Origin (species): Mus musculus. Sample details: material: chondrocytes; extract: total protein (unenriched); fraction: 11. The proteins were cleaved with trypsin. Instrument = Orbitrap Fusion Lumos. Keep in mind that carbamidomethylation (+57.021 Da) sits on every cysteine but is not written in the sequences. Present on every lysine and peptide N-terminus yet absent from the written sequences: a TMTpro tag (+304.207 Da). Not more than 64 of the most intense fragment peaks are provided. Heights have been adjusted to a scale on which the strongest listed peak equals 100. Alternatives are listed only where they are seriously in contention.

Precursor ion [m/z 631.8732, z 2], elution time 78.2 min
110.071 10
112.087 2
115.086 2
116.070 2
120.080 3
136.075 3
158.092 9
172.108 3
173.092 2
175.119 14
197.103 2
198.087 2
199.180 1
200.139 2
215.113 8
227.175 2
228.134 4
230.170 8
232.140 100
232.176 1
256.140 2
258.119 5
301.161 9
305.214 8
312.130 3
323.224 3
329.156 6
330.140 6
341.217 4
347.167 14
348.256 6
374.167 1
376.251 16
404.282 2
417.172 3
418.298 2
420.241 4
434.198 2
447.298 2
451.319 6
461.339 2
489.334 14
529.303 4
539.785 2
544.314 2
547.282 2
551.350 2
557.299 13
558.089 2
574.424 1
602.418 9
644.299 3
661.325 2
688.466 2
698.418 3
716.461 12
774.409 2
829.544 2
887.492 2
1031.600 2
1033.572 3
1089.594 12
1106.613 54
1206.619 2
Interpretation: ALLNLSN[+0.9840]GR (prob. 99%)
Elemental formula: C48[13C]7H96N14[15N]2O17
Calculated mass: 1261.7315 Da
Precursor mass error: +0.3 ppm
Intensity explained: 60%
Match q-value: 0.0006
Protein: Transient receptor potential cation channel subfamily V member 4 (Trpv4, Q9EPK8)
Organism: Mus musculus
Observed mass: 1261.732 Da
Peak identities:
mz,ion
112.087,imm. R-NH3
158.092,y1-NH3
175.119,y1
199.180,int. LL-CO
200.139,int. LN-CO
215.113,y2-NH3
227.175,int. LL
228.134,int. LN
232.140,y2
305.214,whole tag
329.156,y3-H2O
330.140,y3-NH3
341.217,int. LLN
347.167,y3
348.256,a1
376.251,b1
417.172,y4-NH3
434.198,y4
461.339,a2
489.334,b2
547.282,y5
574.424,a3
602.418,b3
644.299,y6-NH3
661.325,y6
688.466,a4
716.461,b4
774.409,y7
829.544,b5
887.492,y8
1031.600,b7